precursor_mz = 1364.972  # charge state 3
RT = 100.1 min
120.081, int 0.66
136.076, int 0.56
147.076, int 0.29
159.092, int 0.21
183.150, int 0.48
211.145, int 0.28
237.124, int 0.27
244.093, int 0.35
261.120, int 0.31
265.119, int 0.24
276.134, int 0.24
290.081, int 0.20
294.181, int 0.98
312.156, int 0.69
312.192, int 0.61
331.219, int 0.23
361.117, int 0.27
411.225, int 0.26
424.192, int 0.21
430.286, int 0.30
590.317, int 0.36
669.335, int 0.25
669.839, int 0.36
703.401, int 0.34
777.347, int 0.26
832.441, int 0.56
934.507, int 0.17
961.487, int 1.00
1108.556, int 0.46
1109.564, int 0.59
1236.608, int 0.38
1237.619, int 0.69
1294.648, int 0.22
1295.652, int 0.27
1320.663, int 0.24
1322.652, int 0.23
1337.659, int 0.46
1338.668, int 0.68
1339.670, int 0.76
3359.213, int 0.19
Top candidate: [TMT6plex]-TVC[Carbamidomethyl]LEEFQTPITYLSEPVDVYSDWIDAC[Carbamidomethyl]EAANQ 90%
Modifications: a TMT 6/10/11-plex tag on the N-terminus, carbamidomethylation on C3 and carbamidomethylation on C28; Formula: C178[13C]4H271N40[15N]O62S2; Theoretical neutral mass: 4091.8859 Da; Explained intensity: 81%; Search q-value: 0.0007; Species: Homo sapiens; Order taken from the database: P10-A31
Annotated peaks:
imm F	120.081
imm Y	136.076
y1	147.076
imm W	159.092
int. PI-CO	183.150
int. PI	211.145
int. TY-CO	237.124
y2-NH3	244.093
y2	261.120
int. TY	265.119
int. FQ	276.134
int. C[Carbamidomethyl]E	290.081
int. TPI-H2O	294.181
int. PVD	312.156
int. TPI	312.192
b1	331.219
int. AC[Carbamidomethyl]E	361.117
int. PVDV	411.225
b2	430.286
b3	590.317
b4	703.401
b5	832.441
b6	961.487
b7	1108.556
b7 13C	1109.564
b8	1236.608
b9	1337.659
b9 13C	1338.668
b9 13C2	1339.670

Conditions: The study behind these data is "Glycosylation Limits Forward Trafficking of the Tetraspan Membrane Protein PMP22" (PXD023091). Species sampled: Homo sapiens. The protease used was trypsin. The experiment used HCD for fragmentation.